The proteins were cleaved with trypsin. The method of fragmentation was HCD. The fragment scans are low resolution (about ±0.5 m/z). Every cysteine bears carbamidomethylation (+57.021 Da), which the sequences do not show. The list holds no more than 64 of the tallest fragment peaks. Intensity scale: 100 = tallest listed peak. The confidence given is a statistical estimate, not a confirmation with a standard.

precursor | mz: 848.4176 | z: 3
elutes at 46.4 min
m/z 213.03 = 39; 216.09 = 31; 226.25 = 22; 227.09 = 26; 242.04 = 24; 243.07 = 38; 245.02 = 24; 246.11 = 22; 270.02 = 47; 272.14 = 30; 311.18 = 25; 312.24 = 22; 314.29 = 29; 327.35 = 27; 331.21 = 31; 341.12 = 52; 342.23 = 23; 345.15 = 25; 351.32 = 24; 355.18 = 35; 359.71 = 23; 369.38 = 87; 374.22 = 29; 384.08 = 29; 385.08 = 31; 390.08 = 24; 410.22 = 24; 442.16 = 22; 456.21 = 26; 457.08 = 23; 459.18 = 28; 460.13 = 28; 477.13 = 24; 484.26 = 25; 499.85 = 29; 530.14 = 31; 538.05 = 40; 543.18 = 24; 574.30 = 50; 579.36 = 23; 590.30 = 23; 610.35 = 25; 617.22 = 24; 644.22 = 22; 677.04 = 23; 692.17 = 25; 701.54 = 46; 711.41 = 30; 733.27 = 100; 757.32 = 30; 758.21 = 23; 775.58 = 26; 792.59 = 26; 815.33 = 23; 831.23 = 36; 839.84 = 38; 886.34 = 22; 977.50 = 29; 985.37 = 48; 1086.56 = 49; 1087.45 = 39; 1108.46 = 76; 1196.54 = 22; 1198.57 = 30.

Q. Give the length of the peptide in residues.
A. A total of 23 residues.

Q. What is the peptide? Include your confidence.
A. LADENSADVYLKLEYMNPGSSVK, 99%

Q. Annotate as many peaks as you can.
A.
- a3, 272.14
- y8^2, 410.22
- y5-H2O, 459.18
- y5, 477.13
- b5, 543.18
- y6, 574.30
- y12^2, 677.04
- b7, 701.54
- y13^2, 733.27
- y14^2, 815.33
- b17^2, 985.37

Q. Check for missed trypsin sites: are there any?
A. n = 1; after K12.